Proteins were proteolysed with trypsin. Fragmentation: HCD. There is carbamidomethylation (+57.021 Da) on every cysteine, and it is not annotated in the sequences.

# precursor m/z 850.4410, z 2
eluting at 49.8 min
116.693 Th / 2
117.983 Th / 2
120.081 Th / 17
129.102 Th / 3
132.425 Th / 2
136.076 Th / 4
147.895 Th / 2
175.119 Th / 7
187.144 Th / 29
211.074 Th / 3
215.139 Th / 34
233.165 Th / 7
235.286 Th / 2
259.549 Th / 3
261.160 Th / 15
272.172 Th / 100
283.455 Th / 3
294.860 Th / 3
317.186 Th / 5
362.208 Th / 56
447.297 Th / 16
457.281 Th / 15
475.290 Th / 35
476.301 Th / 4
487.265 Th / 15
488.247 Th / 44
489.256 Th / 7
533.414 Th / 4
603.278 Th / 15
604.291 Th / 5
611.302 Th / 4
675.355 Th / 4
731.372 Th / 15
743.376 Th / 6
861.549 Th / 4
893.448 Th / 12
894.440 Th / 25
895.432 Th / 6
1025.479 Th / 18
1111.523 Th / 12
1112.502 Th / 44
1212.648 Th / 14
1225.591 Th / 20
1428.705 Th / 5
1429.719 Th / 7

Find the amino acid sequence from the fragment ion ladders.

The precursor, m/z 850.4410 with charge state 2+, has neutral mass 1698.867 Da.

y ions: C-terminus first, starting mass water plus a proton (19.018):
y1 175.119: +156.101 = R
y2 272.172: +97.053 = P
y4 488.247: +216.075 = possibly D + T, or E + S
y5 603.278: +115.031 = D
y6 731.372: +128.094 = K
y7 894.440: +163.068 = Y
y8 1025.479: +131.039 = M
y9 1112.502: +87.023 = S
y10 1225.591: +113.089 = L/I
Step from the final y ion to the whole peptide (MH+): 474.28 = a stretch of undetermined residues

b ions read from the N-terminal end; the starting point is a proton (1.007):
b2 215.139: +214.132 = possibly L/I + T
b3 362.208: +147.069 = F
b4 475.290: +113.082 = L/I
b? 1212.648: +737.358 = a stretch of undetermined residues
b? 1428.705: +216.057 = possibly D + T, or E + S
What is left from the last b ion to MH+ less water: 253.16 = possibly P + R

Together the steps give [214.132 Da]FLLSMYKD[216.057 Da]PR, with each open stretch written as its mass. Read L as L or I.

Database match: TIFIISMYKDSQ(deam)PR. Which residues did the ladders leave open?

TI accounts for the 214.132 gap (calc. 214.132).
SQ(deam) accounts for the 216.057 gap (calc. 216.075).
Its calculated mass is 1698.865 Da, and the precursor gives 1698.867.

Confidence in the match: 0.99
Peak assignments: immonium F at 120.081; immonium Y at 136.076; y1+ at 175.119; a2+ at 187.144; b2+ at 215.139; internal-IF-CO at 233.165; internal-IF at 261.160; y2+ at 272.172; b3+ at 362.208; a4+ at 447.297; b4-H2O+ at 457.281; b4+ at 475.290; y4+ at 488.247; y5+ at 603.278; y10-H2O++ at 604.291; y6+ at 731.372; y12++ at 743.376; y7+ at 894.440; y8+ at 1025.479; y9+ at 1112.502; b10+ at 1212.648; y10+ at 1225.591; b12+ at 1428.705; b12+ iso1 at 1429.719